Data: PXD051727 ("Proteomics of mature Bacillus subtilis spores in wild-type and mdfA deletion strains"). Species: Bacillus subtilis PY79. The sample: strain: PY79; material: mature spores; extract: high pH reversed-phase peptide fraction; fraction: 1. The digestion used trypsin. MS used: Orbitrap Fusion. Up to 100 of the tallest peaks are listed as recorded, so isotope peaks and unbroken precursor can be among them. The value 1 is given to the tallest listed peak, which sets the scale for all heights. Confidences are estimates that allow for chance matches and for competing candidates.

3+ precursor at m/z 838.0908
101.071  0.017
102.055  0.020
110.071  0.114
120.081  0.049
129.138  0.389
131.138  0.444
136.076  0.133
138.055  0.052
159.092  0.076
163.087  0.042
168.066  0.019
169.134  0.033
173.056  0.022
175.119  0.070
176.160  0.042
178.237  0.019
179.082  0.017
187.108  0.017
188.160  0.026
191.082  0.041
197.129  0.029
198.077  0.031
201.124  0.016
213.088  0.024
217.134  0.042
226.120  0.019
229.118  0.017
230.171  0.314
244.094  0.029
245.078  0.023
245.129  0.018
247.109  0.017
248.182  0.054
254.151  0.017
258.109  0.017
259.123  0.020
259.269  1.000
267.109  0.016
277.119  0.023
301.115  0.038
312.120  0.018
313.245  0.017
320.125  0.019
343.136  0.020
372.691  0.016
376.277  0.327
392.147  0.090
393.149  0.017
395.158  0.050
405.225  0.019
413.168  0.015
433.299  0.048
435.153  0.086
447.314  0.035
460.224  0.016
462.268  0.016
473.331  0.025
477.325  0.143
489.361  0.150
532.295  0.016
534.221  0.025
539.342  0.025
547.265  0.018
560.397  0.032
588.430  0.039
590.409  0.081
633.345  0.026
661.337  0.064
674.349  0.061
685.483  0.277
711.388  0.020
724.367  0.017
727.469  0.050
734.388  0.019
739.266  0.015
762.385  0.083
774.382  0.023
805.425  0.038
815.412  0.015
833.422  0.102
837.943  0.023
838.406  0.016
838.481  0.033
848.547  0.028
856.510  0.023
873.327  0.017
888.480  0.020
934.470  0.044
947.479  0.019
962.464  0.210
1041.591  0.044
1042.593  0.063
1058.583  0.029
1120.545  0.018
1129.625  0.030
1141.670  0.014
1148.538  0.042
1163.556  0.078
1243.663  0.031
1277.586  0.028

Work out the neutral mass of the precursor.
2511.251 Da, obtained as 3 × (m/z − 1.00728).

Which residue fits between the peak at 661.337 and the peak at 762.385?
A residue mass of 101.048, that of threonine (T), matches the observed gap of 101.048.

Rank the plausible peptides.
[+229.1629]-TSNETAEWEDGNTYPVIK[+229.1629] (99%)

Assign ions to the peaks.
y1 376.28
y2 489.36
y3 588.43
y4 685.48
y5 848.55
b3 532.30
b4 661.34
b5 762.39
b6 833.42
b7 962.46
b8 1148.54
b9 1277.59
y10-NH3²⁺ 674.35
b6-H2O 815.41
a4 633.35
a5 734.39
a6 805.43
a7 934.47
a8 1120.55
imm. E 102.06
imm. Y 136.08
imm. W 159.09
cleaved tag 230.17
reporter 129.14
reporter 131.14